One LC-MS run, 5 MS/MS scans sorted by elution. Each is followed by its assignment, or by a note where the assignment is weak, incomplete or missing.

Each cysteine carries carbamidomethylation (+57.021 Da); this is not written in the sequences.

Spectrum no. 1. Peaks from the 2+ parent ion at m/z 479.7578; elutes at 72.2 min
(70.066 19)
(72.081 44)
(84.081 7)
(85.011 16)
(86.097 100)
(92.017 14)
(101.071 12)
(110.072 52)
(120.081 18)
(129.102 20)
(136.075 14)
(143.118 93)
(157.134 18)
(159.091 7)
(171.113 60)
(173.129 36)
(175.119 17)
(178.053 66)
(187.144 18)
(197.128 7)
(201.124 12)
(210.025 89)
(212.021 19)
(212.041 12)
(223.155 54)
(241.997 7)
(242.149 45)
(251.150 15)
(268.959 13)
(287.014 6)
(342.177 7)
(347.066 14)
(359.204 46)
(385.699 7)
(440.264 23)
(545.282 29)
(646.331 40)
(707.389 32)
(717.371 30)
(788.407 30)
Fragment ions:
- 175.119: y1 +R
- 359.204: y3 +PS
- 545.282: y4 +W
- 646.331: y5 +T
- 717.371: y6 +A
- 788.407: y7 +A
- 171.113: b2 +GL
- 242.149: b3 +A
- 342.177: y3-NH3
- 385.699: y7-H2O^2
- 143.118: a2
- 70.066: Imm-P
- 86.097: Imm-L/I
- 159.091: Imm-W
Leading candidate: GLAATWPSR [99%]
Mods: none
Calculated mass: 957.5032 Da
Mass error: -2.3 ppm
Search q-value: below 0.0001
Order taken from the database: G1-L2, P7-S8

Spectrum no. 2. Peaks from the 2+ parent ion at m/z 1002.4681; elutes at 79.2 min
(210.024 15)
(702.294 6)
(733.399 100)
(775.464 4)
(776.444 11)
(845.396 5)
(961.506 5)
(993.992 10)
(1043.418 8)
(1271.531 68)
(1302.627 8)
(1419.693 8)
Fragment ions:
- 733.399: y6
- 961.506: y8 +LD
- 1302.627: y11 +PED
- 845.396: y14^2 +ACR
- 702.294: b7
- 1043.418: b10 +PED
- 1271.531: b12 +LD
Leading candidate: AGADACRPEDLDPQYGLR [60%]

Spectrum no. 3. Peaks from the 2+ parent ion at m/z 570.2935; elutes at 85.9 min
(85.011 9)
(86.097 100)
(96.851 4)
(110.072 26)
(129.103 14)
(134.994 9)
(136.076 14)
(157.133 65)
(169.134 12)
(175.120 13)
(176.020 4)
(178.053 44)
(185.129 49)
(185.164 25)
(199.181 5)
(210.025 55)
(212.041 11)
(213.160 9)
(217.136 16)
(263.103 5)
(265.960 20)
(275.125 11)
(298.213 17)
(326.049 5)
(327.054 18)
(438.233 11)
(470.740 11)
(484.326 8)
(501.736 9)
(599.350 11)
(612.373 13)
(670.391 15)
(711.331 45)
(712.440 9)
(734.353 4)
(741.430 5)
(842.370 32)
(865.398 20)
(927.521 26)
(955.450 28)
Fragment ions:
- 438.233: y4
- 711.331: y7 +GTD
- 842.370: y8 +M
- 955.450: y9 +L
- 185.129: b2 +AI
- 298.213: b3 +L
- 129.103: y1-H2O
- 157.133: a2
- 86.097: Imm-L/I
Leading candidate: AILMGTDSFGK [90%]
Mods: none
Calculated mass: 1138.5692 Da
Mass error: +2.8 ppm
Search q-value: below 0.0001
Protein: Probable carboxyl-terminal protease (PA5134, Q9HU50)
Order taken from the database: A1-I2, G5-D7, S8-K11
Likely interfering peptide: IVSQLDIPVR, charge 2, m/z 570.34; its peaks: y1 175.120, b2 213.160, y4 484.326, y5 599.350, y6 712.440, y8 927.521

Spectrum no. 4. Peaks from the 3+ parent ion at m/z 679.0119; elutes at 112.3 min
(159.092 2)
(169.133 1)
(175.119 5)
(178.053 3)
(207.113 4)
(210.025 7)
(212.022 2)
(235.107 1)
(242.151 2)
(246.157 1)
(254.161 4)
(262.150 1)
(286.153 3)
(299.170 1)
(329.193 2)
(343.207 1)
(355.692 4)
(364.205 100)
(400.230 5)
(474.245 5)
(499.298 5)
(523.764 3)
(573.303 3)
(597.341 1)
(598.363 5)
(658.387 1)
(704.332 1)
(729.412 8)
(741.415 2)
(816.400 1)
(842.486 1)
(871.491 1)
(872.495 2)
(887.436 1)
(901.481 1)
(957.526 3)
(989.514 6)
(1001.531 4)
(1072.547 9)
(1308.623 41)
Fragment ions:
- 175.119: y1 +R
- 246.157: y2 +A
- 474.245: y4 +PM
- 364.205: y6^2 +PR
- 235.107: b2 +AY
- 989.514: b9
- 523.764: b10^2 +G
- 1308.623: b12 +FD
- 355.692: y6-NH3^2
- 207.113: a2
- 242.151: int. IGA
- 254.161: int. PR
- 286.153: int. ER
Leading candidate: AYIGAERIDGFDPRPMAR [90%]
Mods: none
Calculated mass: 2034.0105 Da
Mass error: +1.6 ppm
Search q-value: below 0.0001
Protein: Pyochelin synthase PchD (pchD, Q9HWG3)
Order taken from the database: A1-Y2, I3-D9, F11-D12, P13-R14, P15-M16

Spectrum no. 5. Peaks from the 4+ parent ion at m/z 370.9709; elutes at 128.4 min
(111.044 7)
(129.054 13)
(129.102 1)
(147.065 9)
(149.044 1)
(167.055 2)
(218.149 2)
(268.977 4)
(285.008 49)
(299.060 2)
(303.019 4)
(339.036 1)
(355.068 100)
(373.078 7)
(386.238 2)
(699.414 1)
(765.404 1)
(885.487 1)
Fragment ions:
- 218.149: y2 +AK
- 699.414: y6
- 885.487: y7 +W
- 386.238: b4
- 129.102: y1-H2O
Leading candidate: KSGLLPWLRPDAK [90%]
Mods: none
Calculated mass: 1479.8562 Da
Mass error: -1.1 ppm
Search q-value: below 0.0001
Protein: S-adenosylmethionine synthase (metK, Q9I5Z0)
Order taken from the database: K1-L4, L5-P6, L8-D11, A12-K13

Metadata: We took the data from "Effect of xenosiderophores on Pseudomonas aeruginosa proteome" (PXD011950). Organism of origin: Pseudomonas aeruginosa PAO1. The study asks how Pseudomonas aeruginosa changes its proteome when it senses siderophores made by other microbes (xenosiderophores). PAO1 was grown under iron starvation with or without different xenosiderophores, and cell lysates were analysed by shotgun proteomics in biological triplicates. The peptides result from digestion with trypsin. MS instrument: Q Exactive.